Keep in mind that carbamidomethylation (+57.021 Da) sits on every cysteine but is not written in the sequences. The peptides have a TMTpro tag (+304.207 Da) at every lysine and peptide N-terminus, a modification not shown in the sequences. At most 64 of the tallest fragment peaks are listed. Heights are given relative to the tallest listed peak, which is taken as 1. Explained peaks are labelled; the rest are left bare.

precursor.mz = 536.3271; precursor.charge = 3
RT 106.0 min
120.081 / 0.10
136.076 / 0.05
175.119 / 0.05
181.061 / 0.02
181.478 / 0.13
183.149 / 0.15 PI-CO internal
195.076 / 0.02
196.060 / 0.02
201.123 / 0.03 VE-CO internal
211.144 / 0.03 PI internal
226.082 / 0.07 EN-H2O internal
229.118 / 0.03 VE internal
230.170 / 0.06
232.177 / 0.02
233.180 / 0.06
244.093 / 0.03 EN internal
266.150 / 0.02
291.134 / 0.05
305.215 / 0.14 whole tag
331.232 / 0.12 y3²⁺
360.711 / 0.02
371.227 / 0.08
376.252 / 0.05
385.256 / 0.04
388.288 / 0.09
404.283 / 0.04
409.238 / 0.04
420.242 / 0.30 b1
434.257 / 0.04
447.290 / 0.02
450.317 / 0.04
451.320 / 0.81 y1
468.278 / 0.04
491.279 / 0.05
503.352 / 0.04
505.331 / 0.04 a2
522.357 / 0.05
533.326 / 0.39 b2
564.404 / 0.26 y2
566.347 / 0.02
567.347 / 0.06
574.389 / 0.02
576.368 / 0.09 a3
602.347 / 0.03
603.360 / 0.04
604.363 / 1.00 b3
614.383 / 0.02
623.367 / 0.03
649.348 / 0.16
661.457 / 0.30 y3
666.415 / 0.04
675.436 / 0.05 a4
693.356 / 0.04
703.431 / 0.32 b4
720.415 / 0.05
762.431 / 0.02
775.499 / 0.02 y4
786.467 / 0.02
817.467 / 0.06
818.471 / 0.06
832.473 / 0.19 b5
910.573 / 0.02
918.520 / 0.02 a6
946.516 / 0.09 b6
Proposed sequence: DLAVENPIK
Estimated probability: 99%
Modified residues: only the fixed ones
Intensity explained: 70%
Cleavages seen: 8 of 8
Protein match: Mitochondrial chaperone BCS1 (Bcs1l, Q9CZP5)
Residues: 292-300
Species: Mus musculus
Neutral mass: 1605.959 Da

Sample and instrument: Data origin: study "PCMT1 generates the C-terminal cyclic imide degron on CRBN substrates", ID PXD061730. The study covers Homo sapiens and Mus musculus. The study tests whether the enzyme PCMT1 forms the C-terminal cyclic imide degron recognised by cereblon (CRBN), and how PCMT1 and CRBN regulate substrates such as GLUL and PPA1. The deposited runs are high-pH fractions of one TMT-multiplexed proteome of hippocampus from wild-type and Crbn knockout mice, with 4 mice per genotype. Sample conditions: run type: fraction series; material: hippocampus; tmt channels: wild type and Crbn knockout mice (4 each); fraction: 4. The enzyme used for digestion was trypsin. Instrument: Orbitrap Eclipse (fragmentation by HCD).